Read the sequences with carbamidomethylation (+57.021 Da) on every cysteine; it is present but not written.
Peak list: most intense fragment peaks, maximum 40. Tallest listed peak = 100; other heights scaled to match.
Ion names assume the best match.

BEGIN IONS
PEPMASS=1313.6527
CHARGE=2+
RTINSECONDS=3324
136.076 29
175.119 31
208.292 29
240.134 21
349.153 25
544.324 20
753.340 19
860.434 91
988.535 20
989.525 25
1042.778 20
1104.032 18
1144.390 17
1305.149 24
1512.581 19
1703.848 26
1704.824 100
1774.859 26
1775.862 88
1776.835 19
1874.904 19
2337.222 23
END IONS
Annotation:
Imm-Y	136.076
y1	175.119
b3-H2O	240.134
internal YGQ	349.153
y4	544.324
y7	860.434
y8	988.535
p-NH3²⁺	1305.149
y15	1703.848
y16	1774.859
Likeliest peptide: ASVYGQFVAGETAEEVKGCVQQLR
Probability: 0.90
Theoretical neutral mass: 2625.2857 Da
Error: +2.0 ppm
Explained intensity: 44%
Backbone bonds with an ion: 6 of 23
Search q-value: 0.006
From protein: Hydroxyproline dehydrogenase (PRODH2, Q9UF12)
Species: Homo sapiens

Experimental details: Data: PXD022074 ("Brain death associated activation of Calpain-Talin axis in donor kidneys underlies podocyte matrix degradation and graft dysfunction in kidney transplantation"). Sample: Homo sapiens. Sample conditions: run type: fraction series; material: kidney cortex biopsy, pooled; fraction: gel slice 14. The peptides result from digestion with trypsin. The instrument used was Q Exactive HF.